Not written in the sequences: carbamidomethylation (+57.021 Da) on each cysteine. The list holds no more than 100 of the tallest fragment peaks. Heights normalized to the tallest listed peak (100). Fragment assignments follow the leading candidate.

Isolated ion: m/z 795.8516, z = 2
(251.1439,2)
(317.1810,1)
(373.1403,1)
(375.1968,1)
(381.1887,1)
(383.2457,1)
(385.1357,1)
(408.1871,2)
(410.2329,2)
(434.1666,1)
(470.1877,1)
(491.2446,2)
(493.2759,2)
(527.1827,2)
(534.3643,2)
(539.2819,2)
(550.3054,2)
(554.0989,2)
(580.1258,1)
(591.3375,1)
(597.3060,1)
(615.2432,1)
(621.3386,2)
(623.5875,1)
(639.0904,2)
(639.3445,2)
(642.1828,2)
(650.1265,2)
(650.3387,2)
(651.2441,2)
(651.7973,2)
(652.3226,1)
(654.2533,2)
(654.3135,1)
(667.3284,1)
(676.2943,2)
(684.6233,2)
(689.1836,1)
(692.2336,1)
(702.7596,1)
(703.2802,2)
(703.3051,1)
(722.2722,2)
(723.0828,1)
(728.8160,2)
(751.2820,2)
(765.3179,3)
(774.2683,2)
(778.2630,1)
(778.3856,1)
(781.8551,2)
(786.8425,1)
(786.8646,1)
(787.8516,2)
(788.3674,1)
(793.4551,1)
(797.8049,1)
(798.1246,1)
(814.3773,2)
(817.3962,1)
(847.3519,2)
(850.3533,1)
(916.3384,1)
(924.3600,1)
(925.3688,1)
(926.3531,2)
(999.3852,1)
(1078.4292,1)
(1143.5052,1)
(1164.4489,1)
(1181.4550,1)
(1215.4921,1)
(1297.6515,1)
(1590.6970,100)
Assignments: 491.24: y5; 924.36: y9; 1181.46: y11 +EQ; 676.29: y13^2 +GI; 410.23: b4; 539.28: b5 +E; 667.33: b6 +Q; 1215.49: b11; 1164.45: y11-NH3; 639.34: a6; 786.84: p-H2O^2; 1590.70: p; 925.37: y9 isotope
Best match: [Gln->pyro-Glu]-QKGIEQGSCEDASAK
Confidence in the match: strong, 90%
Monoisotopic mass: 1589.6992 Da; Precursor error: -6.6 ppm; Cleavages seen: 6 of 14; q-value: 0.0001; Source protein: Antihemorrhagic factor cHLP-B-like (fetub, A0A8C9YDK9); Position in protein: 25-39; Neutral mass: 1589.689 Da; Order taken from the database: Q1-K2, G3-I4, G7-E10, A12-K15

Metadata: Proteins were proteolysed with trypsin. Data acquired on timsTOF Pro.